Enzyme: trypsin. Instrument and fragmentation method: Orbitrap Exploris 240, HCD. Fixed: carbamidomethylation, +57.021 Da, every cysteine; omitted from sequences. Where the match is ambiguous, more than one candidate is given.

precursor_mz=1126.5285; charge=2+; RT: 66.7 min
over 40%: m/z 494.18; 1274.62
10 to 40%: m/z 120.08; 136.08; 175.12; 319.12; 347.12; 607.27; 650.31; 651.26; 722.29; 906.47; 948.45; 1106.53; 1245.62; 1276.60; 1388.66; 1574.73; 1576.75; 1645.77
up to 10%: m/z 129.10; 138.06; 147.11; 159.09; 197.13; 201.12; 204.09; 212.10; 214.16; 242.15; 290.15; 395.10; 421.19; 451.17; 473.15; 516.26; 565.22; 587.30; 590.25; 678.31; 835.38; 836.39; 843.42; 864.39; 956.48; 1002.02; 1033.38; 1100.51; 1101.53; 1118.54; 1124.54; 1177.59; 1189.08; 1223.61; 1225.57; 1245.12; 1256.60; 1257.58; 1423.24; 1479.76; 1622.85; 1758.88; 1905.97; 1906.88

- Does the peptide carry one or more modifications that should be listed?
  None to report.

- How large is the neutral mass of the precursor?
  Using (m/z − 1.00728) × 2, the mass is 2251.042 Da.

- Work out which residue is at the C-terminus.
  Residue: arginine (R).

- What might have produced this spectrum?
  CWFLAWNPAGTLLASCGGDR
Confidence: high

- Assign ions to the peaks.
  Imm-F: 120.08
Imm-W: 159.09
y1: 175.12
internal NP: 212.10
y2: 290.15
a2: 319.12
b2: 347.12
b3: 494.18
y10-H2O 2+: 516.26
b4: 607.27
a5: 650.31
y6: 651.26
b5: 678.31
y7: 722.29
y8: 835.38
b6: 864.39
y9: 948.45
y11: 1106.53
y13-H2O: 1256.60
y13-NH3: 1257.58
y13: 1274.62
y14: 1388.66
y15: 1574.73
y16: 1645.77
y17: 1758.88

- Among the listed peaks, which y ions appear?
  y1, y2, y6, y7, y8, y9, y11, y13, y14, y15, y16 and y17.

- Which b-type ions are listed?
  b2, b3, b4, b5 and b6.

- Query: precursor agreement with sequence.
  From the calculated m/z, 1126.5224, an error of +5.4 ppm follows.